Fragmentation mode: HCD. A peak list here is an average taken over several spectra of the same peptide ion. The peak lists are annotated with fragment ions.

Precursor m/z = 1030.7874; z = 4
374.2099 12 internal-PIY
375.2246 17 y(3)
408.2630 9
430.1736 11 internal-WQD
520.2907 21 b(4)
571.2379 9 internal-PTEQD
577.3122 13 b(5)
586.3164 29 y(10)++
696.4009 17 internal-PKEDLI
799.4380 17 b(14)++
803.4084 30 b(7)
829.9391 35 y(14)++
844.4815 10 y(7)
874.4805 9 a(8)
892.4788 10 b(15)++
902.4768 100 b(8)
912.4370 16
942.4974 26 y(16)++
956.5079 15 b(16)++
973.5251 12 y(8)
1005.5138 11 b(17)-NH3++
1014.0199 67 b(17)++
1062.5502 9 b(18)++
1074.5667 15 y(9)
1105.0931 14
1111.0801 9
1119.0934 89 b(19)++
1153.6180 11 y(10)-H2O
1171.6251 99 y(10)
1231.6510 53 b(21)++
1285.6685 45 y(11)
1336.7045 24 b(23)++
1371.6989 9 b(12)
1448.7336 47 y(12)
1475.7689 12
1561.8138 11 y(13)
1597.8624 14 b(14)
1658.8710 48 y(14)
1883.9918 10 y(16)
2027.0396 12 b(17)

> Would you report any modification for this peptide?
Modifications to report: none.

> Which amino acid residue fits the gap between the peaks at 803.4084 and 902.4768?
The gap comes to 99.0684. The residue that fits is valine (V), residue mass 99.0684.

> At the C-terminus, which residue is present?
The residue is lysine (K).

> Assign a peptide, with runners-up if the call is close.
SRYIGPEVPKEDLIWQDPLPQPIYNPTEQDIIDLK (0.99)

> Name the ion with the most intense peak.
The signal at m/z 902.4768 is annotated b(8): the first 8 residues (SRYIGPEV), charge 1+.

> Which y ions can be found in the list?
y3, y7, y8, y9, y10, y11, y12, y13, y14 and y16.

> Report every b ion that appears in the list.
b4, b5, b7, b8, b12, b14, b15, b16, b17, b18, b19, b21 and b23.

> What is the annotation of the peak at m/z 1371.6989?
The ion observed at m/z 1371.6989 is b(12). It represents the first 12 residues (SRYIGPEVPKED), charge 1+.